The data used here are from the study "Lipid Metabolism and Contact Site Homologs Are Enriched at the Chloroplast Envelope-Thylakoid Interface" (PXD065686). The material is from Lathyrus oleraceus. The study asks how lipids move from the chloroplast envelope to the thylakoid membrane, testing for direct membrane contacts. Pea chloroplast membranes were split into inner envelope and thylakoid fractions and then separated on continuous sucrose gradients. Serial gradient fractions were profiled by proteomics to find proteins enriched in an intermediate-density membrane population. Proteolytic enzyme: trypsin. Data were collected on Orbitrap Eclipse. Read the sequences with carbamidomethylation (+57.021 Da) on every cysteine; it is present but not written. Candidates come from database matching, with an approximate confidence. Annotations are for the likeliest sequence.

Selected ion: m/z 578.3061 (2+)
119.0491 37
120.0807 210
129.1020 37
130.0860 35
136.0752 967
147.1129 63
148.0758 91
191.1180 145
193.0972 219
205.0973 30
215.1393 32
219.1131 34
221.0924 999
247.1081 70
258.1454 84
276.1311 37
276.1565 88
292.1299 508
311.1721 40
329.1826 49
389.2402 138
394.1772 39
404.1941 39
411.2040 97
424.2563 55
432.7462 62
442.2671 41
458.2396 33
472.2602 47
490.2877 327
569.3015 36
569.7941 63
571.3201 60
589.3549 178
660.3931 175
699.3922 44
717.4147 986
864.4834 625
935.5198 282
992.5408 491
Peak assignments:
147.11,y1 +K
276.16,y2 +E
389.24,y3 +L
490.29,y4 +T
589.35,y5 +V
660.39,y6 +A
717.41,y7 +G
864.48,y8 +F
432.75,y8^2
935.52,y9 +A
992.54,y10 +G
221.09,b2 +YG
292.13,b3 +A
129.10,y1-H2O
130.09,y1-NH3
258.15,y2-H2O
193.10,a2
569.30,prec-H2O^2
569.79,prec-NH3^2
191.12,int. AF-CO
205.10,int. FG
215.14,int. TL
219.11,int. AF
329.18,int. GAVT
120.08,imm F
136.08,imm Y
First choice: YGAFGAVTLEK (almost certain)
Mods: none | Molecular formula: C54H82N12O16 | Monoisotopic mass: 1154.5972 Da | Protein's organism: Pisum sativum | Neutral mass: 1154.598 Da